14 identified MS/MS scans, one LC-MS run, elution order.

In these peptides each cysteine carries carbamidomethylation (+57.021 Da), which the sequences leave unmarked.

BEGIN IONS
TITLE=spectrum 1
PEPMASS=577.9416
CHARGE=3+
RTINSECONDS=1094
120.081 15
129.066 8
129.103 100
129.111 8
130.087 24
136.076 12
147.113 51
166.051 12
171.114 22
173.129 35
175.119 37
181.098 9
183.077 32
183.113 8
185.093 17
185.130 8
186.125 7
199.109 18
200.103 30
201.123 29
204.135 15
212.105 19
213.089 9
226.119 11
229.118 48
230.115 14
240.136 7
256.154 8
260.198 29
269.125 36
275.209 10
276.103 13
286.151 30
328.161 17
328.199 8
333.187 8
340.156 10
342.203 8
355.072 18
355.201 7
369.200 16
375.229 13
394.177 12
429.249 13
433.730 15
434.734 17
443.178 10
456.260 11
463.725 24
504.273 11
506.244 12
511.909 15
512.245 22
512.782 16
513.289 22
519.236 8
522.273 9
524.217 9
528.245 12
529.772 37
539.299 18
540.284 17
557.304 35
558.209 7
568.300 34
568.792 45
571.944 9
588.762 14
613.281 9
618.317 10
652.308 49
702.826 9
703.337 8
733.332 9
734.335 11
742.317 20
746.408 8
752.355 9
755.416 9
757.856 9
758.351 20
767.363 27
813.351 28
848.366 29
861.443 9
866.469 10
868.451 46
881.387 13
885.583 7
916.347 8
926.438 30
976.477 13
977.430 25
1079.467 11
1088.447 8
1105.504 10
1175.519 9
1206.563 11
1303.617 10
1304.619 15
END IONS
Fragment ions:
129.10: y1-18
130.09: y1-17
147.11: y1
183.11: b2-17
260.20: y2
328.20: b3
369.20: b7-18^2
375.23: y3
433.73: b8-18^2
456.26: b4
504.27: y4
539.30: b5-18
540.28: b5-17
557.30: b5
571.94: p-18^3
618.32: y5
702.83: y12^2
733.33: y6
755.42: b7
848.37: y7
977.43: y8
1175.52: y10
Interpretation: KAQQTPTEDDNEDLK (0.99)
Chemical formula: C70H114N20O31
Neutral mass: 1730.803 Da

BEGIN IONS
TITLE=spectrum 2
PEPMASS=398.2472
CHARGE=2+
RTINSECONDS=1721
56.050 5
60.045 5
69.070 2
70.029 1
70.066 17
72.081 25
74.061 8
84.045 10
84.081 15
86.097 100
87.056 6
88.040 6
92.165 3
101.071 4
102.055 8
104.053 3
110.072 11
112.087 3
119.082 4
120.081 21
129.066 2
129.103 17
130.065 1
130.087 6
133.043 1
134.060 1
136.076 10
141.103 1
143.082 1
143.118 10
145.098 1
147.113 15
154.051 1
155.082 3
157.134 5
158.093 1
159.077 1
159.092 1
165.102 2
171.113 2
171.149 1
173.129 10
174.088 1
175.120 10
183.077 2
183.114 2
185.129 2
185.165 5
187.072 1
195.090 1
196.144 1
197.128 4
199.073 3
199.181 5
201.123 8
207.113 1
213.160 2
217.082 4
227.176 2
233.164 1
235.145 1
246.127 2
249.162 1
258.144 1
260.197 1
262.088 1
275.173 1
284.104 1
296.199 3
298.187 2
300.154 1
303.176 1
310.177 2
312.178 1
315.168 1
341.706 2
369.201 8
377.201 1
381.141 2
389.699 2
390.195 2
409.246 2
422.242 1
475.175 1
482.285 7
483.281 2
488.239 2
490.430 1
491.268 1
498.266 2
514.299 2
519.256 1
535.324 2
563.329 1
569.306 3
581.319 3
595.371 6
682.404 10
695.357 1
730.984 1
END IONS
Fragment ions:
60.05: imm(S)
86.10: imm(L/I)
110.07: imm(H)
112.09: imm(R-17)
158.09: y1-17
173.13: a2
175.12: y1
183.11: b2-18
201.12: b2
296.20: b3-18
298.19: y5^2
312.18: y2
341.71: y6^2
369.20: y3
482.29: y4
595.37: y5
682.40: y6
Interpretation: ISLIGHR (0.98)
Chemical formula: C35H62N12O9
Neutral mass: 794.480 Da

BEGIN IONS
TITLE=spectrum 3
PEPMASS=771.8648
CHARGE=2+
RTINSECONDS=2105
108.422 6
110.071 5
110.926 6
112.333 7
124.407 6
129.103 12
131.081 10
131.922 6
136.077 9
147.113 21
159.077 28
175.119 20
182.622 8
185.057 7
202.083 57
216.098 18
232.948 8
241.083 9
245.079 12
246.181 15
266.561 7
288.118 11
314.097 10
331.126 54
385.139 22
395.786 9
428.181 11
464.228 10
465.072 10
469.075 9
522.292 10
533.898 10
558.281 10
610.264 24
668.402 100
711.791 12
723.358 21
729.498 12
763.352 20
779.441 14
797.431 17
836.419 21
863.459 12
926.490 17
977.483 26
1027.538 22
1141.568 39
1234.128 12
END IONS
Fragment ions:
129.10: y1-18
147.11: y1
185.06: b2-17
202.08: b2
216.10: int NT
246.18: y2
314.10: b3-17
331.13: b3
385.14: b4-17
522.29: int PPVEV
668.40: y6
763.35: p-17^2
779.44: y7-18
797.43: y7
926.49: y8
1027.54: y9
1141.57: y10
Interpretation: SNEANTEEPPVEVK (0.90)
Chemical formula: C64H103N17O27
Neutral mass: 1541.715 Da

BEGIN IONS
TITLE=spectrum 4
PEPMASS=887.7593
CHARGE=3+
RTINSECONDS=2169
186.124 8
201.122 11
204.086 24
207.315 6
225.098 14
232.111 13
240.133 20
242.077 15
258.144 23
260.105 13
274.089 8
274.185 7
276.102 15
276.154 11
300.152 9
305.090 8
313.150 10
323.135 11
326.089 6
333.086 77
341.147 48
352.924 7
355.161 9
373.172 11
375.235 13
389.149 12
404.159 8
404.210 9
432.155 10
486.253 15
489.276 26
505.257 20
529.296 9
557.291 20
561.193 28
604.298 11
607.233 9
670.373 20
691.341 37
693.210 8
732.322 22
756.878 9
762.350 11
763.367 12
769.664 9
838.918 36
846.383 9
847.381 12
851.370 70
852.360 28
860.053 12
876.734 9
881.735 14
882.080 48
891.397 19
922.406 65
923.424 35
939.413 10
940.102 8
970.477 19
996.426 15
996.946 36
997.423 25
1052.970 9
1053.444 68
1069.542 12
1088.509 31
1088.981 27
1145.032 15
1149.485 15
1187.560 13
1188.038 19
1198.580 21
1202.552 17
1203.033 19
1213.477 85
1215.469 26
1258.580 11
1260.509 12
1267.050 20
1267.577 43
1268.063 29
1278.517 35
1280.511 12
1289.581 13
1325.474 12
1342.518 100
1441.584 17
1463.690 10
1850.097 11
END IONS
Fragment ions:
240.13: b2-18
258.14: b2
276.15: y2
300.15: int DIA
355.16: b3-18
373.17: b3
404.21: y3
486.25: b4
505.26: y4
529.30: a5
557.29: b5
670.37: b6
732.32: y12^2
756.88: b14^2
762.35: y6
846.38: y14^2
881.74: p-18^3
882.08: p-17^3
891.40: y7
939.41: y16^2
970.48: b9
996.43: y17^2
1052.97: y18^2
1069.54: b10
1088.51: y19^2
1145.03: y20^2
1149.49: y9
1198.58: b11
1202.55: y21^2
1258.58: y22-17^2
1260.51: y10-18
1267.05: y22^2
1278.52: y10
Interpretation: KEDIAINGEVEGKEEEEQETQEK (0.99)
Chemical formula: C109H177N29O48
Neutral mass: 2660.256 Da
Likely interfering peptide: GDCVECMACSDNTVR/2 at m/z 887.34, with y2 274.19, b3 333.09, y3 375.24, y4 489.28, b5 561.19, y5 604.30, y9 1053.44, y12 1441.58

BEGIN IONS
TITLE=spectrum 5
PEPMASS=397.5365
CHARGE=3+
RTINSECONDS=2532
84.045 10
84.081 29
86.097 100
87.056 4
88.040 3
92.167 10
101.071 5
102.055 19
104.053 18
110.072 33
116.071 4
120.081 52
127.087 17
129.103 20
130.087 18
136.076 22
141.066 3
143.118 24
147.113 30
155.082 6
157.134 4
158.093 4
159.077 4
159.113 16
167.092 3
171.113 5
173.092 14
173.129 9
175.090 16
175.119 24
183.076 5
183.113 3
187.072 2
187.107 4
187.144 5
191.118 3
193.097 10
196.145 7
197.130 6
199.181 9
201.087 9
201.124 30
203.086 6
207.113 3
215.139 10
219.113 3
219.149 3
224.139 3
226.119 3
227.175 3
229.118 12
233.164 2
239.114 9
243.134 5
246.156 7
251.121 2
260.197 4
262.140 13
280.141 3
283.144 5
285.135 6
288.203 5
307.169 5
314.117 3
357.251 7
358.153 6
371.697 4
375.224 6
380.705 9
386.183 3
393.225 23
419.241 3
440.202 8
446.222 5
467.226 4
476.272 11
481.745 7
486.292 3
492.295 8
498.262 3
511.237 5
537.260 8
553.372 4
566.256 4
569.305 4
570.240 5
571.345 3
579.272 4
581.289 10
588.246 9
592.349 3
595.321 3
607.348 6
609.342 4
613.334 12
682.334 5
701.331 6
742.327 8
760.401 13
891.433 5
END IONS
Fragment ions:
84.05: imm(E-18)
84.08: imm(K-17)
86.10: imm(L/I)
88.04: imm(D)
102.06: imm(E)
104.05: imm(M)
110.07: imm(H)
120.08: imm(F)
129.10: y1-18
130.09: y1-17
147.11: y1
173.09: int EA-28
175.09: int AM-28
183.08: int EA-18
187.14: int TL-28
197.13: int TL-18
201.09: int EA
201.12: a2
203.09: int AM
215.14: int TL
229.12: b2
239.11: int HT
262.14: y2
285.14: int FH
307.17: y5^2
371.70: y6-18^2
375.22: y3
380.71: y6^2
386.18: int FHT
446.22: y7^2
467.23: int HTLD
476.27: y4
481.75: y8^2
537.26: y9-18^2
595.32: y5-18
613.33: y5
760.40: y6
891.43: y7
Interpretation: VEAMFHTLDK (0.99)
Chemical formula: C53H83N13O16S
Neutral mass: 1189.588 Da

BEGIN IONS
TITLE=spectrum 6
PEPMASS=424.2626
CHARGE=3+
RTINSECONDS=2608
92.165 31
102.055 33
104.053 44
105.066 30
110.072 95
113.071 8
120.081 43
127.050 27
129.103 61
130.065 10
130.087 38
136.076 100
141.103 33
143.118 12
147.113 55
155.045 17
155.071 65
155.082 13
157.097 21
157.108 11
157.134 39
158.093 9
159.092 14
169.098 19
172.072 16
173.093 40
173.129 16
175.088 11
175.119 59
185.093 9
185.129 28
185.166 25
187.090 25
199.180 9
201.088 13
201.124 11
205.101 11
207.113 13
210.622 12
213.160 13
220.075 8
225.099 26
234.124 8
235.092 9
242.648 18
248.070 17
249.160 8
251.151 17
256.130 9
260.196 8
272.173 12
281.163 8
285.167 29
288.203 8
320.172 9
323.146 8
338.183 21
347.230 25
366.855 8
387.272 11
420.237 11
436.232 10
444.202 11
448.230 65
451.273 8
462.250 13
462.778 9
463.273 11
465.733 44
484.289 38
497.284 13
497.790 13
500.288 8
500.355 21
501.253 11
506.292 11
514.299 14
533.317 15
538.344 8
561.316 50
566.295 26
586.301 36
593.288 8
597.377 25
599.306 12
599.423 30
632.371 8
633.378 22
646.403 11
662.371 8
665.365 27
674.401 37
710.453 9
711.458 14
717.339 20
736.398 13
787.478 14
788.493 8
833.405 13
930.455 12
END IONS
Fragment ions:
110.07: imm(H)
129.10: y1-18
130.09: y1-17
136.08: imm(Y)
147.11: y1
242.65: y4^2
260.20: y2
281.16: b4^2
285.17: b2
320.17: int LHS-18
338.18: int LHS
347.23: y3
420.24: a3
448.23: b3
462.78: b7^2
484.29: y4
497.28: b8-18^2
497.79: b8-18^2 isotope
506.29: b8^2
533.32: a4
561.32: b4
597.38: y5
646.40: a5
674.40: b5
710.45: y6
787.48: b6
Interpretation: RQYLLLHSLK (0.99)
Chemical formula: C59H99N17O14
Neutral mass: 1269.766 Da
Likely interfering peptide: GNPAPSFHWTR/3 at m/z 423.88, with b2 172.07, y1 175.12, y3 462.25, y4 599.31, y6 833.41, y7 930.46

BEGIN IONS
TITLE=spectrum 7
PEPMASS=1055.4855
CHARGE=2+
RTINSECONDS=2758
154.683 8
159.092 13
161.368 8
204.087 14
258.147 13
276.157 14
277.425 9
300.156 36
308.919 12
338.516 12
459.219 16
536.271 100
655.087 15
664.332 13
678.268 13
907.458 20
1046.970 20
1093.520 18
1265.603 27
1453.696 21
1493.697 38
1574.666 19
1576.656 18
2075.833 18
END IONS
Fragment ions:
159.09: imm(W)
258.15: y2-18
276.16: y2
300.16: b3
536.27: y4
664.33: y5
907.46: y7
1046.97: p-17^2
1093.52: y9
1265.60: y11
1493.70: y13
1574.67: b14
Interpretation: LGEMWNNTAADDKQPYEK (0.90)
Chemical formula: C91H136N24O32S
Neutral mass: 2108.956 Da

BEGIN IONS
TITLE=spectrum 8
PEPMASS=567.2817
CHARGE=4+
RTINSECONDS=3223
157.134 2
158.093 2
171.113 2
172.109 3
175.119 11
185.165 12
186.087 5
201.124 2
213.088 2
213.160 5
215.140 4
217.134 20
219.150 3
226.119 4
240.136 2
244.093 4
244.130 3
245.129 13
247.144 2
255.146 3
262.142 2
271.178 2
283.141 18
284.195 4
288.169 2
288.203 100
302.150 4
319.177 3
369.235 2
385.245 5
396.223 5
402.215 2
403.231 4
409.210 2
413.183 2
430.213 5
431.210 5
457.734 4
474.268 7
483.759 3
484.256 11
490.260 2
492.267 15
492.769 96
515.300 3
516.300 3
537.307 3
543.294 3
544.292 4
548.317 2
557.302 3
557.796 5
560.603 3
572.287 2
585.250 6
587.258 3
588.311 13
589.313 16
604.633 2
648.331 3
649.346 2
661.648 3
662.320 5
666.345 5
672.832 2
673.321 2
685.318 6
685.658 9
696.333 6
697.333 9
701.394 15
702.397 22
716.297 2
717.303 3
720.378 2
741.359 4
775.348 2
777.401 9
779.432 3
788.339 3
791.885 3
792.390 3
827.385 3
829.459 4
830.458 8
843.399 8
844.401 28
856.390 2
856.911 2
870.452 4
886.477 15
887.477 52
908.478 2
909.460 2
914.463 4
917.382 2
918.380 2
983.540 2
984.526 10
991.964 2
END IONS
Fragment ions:
158.09: y1-17
175.12: y1
185.17: a2
213.16: b2
284.20: b3
457.73: y8^2
537.31: b6-18
649.35: y5
661.65: y18^3
666.35: b7-18
672.83: y12^2
685.32: y19^3
685.66: y19^3 isotope
720.38: y6
741.36: y13^2
777.40: y7
791.89: y14^2
792.39: y14^2 isotope
856.39: y15^2
914.46: y8
991.96: y18^2
Interpretation: VLAGDVETHAEMVHGAFQAQR (0.90)
Chemical formula: C97H152N30O31S
Neutral mass: 2265.098 Da
Likely interfering peptide: FPGQLNADLR/2 at m/z 565.80, with b2 245.13, y2 288.20, b3 302.15, y3 403.23, b4 430.21, y4 474.27, b5 543.29, y5 588.31, y6 701.39, y7 829.46, b8 843.40, y8 886.48

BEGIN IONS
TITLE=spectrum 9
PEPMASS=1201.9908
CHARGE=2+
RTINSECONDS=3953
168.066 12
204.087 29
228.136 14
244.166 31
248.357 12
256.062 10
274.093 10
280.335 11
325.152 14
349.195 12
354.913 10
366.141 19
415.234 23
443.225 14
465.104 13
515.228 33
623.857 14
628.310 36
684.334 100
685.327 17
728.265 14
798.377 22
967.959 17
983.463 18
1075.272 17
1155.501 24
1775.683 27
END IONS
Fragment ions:
228.14: int LN
244.17: y2
415.23: y4
443.23: int NNLT
515.23: b4
628.31: b5
684.33: y7
798.38: y8
983.46: y11
1155.50: y13
1775.68: y18
Interpretation: (+42.01)-MLNNLTDCEDGDGGANPGDGNPK (0.90)
Chemical formula: C94H147N29O41S2
Neutral mass: 2401.967 Da

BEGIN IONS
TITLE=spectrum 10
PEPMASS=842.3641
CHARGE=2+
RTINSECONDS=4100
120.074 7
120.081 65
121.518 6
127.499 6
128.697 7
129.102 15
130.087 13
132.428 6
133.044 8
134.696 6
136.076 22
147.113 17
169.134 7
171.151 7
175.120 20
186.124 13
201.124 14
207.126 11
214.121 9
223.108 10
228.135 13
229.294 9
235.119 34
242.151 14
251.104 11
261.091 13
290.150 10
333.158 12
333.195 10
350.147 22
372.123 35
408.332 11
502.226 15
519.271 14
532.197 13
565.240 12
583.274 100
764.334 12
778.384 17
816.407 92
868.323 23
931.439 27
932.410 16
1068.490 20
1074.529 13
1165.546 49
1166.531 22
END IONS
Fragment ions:
120.08: imm(F)
133.04: imm(C(cam))
175.12: y1
207.13: int PH-28
235.12: int PH
261.09: int EM
350.15: int PHD
372.12: b3
519.27: y4
583.27: y10^2
816.41: y7
868.32: b7
931.44: y8
1068.49: y9
1165.55: y10
Interpretation: (-17.03)-QEMFPHDPAEALCR (0.99)
Chemical formula: C72H106N20O23S2
Neutral mass: 1682.714 Da

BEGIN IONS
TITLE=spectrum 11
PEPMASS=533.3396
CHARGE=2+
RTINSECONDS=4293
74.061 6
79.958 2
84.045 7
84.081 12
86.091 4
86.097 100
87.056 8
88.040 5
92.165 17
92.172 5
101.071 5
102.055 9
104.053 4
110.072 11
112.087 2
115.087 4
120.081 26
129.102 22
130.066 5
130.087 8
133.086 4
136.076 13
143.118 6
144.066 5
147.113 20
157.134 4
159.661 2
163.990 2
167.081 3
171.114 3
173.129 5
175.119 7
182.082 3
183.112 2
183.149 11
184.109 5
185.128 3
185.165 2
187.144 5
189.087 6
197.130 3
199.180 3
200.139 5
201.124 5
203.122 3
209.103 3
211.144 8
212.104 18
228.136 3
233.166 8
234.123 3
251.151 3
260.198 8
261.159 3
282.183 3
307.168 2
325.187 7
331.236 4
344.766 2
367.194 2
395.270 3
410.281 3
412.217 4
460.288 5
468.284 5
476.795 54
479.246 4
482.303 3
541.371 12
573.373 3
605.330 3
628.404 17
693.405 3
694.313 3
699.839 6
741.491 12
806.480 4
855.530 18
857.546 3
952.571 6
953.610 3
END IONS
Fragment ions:
84.08: imm(K-17)
86.10: imm(L/I)
87.06: imm(N)
129.10: y1-18
130.09: y1-17
147.11: y1
157.13: int LA-28
173.13: int LS-28
183.11: int LS-18
183.15: a2
184.11: int PN-28
185.13: int LA
200.14: int NL-28
201.12: int LS
211.14: b2
212.10: int PN
228.14: int NL
260.20: y2
282.18: int PLA
325.19: b3
331.24: y3
412.22: int PNLS
468.28: y9-17^2
476.80: y9^2
541.37: y5
605.33: b6-17
628.40: y6
741.49: y7
806.48: b8
855.53: y8
Interpretation: LPNLSPLAIK (0.99)
Chemical formula: C50H88N12O13
Neutral mass: 1064.665 Da

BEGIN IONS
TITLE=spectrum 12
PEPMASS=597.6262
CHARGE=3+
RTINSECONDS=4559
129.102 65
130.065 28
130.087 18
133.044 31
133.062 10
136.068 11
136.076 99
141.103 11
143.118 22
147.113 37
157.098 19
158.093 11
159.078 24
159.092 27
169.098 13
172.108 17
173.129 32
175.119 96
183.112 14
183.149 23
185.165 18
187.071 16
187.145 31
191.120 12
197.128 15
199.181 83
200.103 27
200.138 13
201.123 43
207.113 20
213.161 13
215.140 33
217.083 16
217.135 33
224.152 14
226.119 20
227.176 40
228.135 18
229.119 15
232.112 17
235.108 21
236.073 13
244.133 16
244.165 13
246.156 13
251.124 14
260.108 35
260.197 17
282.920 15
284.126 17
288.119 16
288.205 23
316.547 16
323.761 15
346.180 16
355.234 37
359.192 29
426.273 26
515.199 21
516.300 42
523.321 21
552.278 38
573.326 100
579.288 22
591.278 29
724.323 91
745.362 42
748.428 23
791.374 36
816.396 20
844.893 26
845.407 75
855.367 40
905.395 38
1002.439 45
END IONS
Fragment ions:
133.04: imm(C(cam))
158.09: y1-17
175.12: y1
199.18: a2
227.18: b2
288.21: y2
346.18: int PFT
355.23: b3
426.27: b4
516.30: y4
523.32: b5
573.33: y5
745.36: y7
905.40: y8
Interpretation: LLQAPFTDCGDGPMLR (0.99)
Chemical formula: C77H123N21O24S2
Neutral mass: 1789.857 Da

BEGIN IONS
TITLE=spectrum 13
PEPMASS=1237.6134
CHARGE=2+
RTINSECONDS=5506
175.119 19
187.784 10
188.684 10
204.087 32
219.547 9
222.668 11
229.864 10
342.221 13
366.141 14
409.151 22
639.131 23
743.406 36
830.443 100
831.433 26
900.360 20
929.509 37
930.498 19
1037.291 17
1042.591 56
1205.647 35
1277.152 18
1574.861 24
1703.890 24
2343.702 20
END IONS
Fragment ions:
175.12: y1
409.15: b3
743.41: y6
830.44: y7
900.36: b7
929.51: y8
1042.59: y9
1205.65: y10
1574.86: y14
1703.89: y15
Interpretation: TFCFTNEGQALYLVSPTEIQR (0.90)
Chemical formula: C110H168N28O35S
Neutral mass: 2473.212 Da

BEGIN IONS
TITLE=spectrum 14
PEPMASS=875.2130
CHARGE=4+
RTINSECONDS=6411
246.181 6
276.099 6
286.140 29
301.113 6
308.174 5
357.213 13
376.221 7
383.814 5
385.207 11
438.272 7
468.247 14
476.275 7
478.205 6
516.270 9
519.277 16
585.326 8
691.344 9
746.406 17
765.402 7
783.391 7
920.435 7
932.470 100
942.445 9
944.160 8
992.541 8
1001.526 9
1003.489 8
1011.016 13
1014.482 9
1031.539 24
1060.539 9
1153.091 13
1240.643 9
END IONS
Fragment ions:
246.18: y2
286.14: b3
301.11: int GEN
308.17: y6-17^2
357.21: y3-18
385.21: b4
516.27: y10^2
519.28: y5
585.33: b6
746.41: y7
783.39: b8-18
932.47: y9
1031.54: y10
1240.64: y24-17^2
Interpretation: VADVSISEVTTLLGNVHSPVVEGYVGENISGEVK (0.90)
Chemical formula: C153H249N39O54
Neutral mass: 3496.823 Da

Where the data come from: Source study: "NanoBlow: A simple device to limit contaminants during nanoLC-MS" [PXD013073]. The sample analysed here came from Mus musculus. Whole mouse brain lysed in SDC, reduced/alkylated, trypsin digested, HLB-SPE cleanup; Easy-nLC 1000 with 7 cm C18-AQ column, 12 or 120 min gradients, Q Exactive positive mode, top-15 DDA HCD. Sample details: material: brain tryptic digest; dose: 100 ng peptide injected. The protease here was trypsin. Instrument and fragmentation method: Q Exactive, HCD.